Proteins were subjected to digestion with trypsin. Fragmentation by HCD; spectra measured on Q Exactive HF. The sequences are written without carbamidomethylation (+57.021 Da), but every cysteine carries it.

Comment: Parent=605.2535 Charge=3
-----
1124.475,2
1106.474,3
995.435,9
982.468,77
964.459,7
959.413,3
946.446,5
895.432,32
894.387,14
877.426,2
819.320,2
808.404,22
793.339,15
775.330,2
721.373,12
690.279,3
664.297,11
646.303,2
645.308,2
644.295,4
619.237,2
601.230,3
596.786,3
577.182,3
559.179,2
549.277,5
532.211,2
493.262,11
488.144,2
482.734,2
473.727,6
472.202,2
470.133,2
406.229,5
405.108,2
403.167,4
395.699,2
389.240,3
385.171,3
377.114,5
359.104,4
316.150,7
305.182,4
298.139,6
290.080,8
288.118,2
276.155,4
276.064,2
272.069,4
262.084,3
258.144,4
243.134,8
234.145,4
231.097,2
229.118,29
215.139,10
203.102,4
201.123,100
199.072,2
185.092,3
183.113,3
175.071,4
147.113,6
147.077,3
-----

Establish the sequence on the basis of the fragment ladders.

At charge 3+, a precursor m/z of 605.2535 gives a neutral mass of 1812.739 Da.

y ladder, read from the C-terminal end, beginning with water plus a proton (19.018):
y1 147.113: +128.095 = K
y2 276.155: +129.042 = E
y3 389.240: +113.085 = L/I
y4 549.277: +160.037 = C(+57.02)
y5 664.297: +115.020 = D
y6 793.339: +129.042 = E
y7 894.387: +101.048 = T
y8 995.435: +101.048 = T
y9 1124.475: +129.040 = E
The gap from the last y ion to the whole peptide (MH+) is 689.27, which corresponds to a gap, not read here

Stepping through the b ions from the N-terminus, beginning from a proton (1.007):
b2 243.134: +242.127 = a gap consistent with E + L/I, or K + N
b3 403.167: +160.033 = C(+57.02)
b4 532.211: +129.044 = E
b5 619.237: +87.026 = S
b6 690.279: +71.042 = A
b7 819.320: +129.041 = E

Putting the steps together: [gap 242.127]CESAETTEDCLEK. This is not a full sequence. Mass does not tell L from I, so L stands for either.

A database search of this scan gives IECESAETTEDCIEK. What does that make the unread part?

IE weighs 242.127, for the gap of 242.127.
The peptide's calculated mass is 1812.739 Da.

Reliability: 99%
Annotation:
- 147.11: y1
- 215.14: a2
- 243.13: b2
- 258.14: y2-H2O
- 276.16: y2
- 288.12: int. ESA
- 359.10: int. CES-H2O
- 377.11: int. CES
- 389.24: y3
- 403.17: b3
- 405.11: int. EDC
- 532.21: b4
- 549.28: y4
- 601.23: b5-H2O
- 619.24: b5
- 664.30: y5
- 690.28: b6
- 775.33: y6-H2O
- 793.34: y6
- 819.32: b7
- 894.39: y7
- 995.44: y8
- 1106.47: y9-H2O
- 1124.48: y9
Apparently also in the isolation window: DLSSSDLSTASK/2 at m/z 605.79, with b2 229.12, y2 234.15, y3 305.18, b3 316.15, y4 406.23, y5 493.26, y7 721.37, y8 808.40, y9 895.43, y10 982.47